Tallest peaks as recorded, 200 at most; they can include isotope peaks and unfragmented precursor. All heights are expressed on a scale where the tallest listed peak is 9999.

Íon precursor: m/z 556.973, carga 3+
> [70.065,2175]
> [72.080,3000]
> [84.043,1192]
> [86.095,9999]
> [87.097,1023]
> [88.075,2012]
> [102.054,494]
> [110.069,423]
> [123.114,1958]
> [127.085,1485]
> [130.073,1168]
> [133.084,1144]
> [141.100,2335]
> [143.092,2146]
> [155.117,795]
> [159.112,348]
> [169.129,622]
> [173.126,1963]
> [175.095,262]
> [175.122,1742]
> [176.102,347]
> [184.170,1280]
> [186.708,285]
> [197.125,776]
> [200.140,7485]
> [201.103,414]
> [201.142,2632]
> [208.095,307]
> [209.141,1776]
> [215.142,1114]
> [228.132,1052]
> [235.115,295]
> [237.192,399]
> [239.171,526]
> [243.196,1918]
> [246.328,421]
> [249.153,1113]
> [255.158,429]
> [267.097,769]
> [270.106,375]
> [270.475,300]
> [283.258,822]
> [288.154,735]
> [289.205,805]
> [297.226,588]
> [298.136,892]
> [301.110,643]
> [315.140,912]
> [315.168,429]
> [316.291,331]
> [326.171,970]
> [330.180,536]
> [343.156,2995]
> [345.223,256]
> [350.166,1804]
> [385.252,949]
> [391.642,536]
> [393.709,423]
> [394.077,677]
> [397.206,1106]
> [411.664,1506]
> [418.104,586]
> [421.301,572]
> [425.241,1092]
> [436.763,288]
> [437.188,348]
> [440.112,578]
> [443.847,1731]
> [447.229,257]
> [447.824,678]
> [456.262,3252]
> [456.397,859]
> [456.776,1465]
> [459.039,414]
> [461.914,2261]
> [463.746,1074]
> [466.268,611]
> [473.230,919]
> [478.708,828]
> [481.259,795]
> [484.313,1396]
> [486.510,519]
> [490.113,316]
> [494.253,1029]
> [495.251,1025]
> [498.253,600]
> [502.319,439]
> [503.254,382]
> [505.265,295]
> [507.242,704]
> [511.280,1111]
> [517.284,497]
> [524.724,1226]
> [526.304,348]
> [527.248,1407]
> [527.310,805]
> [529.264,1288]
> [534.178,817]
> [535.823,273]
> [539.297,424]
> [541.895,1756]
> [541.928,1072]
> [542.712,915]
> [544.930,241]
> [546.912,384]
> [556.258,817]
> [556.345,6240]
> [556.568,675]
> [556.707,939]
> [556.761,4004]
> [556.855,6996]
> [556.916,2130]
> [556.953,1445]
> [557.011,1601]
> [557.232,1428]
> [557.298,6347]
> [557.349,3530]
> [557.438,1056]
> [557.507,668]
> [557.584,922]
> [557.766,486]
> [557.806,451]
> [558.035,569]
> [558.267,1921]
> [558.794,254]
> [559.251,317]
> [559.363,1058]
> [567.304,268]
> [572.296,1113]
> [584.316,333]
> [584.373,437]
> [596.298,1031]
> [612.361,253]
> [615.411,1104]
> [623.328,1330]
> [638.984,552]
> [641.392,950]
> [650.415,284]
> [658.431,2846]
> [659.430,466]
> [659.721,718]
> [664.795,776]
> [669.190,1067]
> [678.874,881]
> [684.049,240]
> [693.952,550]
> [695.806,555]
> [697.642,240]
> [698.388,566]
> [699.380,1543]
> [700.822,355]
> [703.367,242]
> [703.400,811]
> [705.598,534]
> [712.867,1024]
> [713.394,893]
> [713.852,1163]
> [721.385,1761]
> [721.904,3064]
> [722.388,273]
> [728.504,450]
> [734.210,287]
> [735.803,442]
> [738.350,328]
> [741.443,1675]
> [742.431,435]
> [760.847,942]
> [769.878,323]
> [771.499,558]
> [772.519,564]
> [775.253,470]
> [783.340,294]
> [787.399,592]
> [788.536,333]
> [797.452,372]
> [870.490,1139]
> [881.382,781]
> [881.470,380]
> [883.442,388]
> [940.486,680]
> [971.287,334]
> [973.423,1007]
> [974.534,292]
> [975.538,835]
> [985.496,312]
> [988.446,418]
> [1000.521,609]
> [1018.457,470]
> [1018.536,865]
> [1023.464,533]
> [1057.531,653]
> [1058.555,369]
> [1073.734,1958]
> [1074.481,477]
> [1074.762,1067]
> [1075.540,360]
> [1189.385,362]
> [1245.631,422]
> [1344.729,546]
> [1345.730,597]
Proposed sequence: unknown
Measured neutral mass: 1667.897 Da

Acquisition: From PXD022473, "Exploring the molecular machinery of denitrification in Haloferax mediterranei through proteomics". Sample species: Haloferax mediterranei ATCC 33500. Protease for the digest: trypsin. Method used for fragmentation: CID.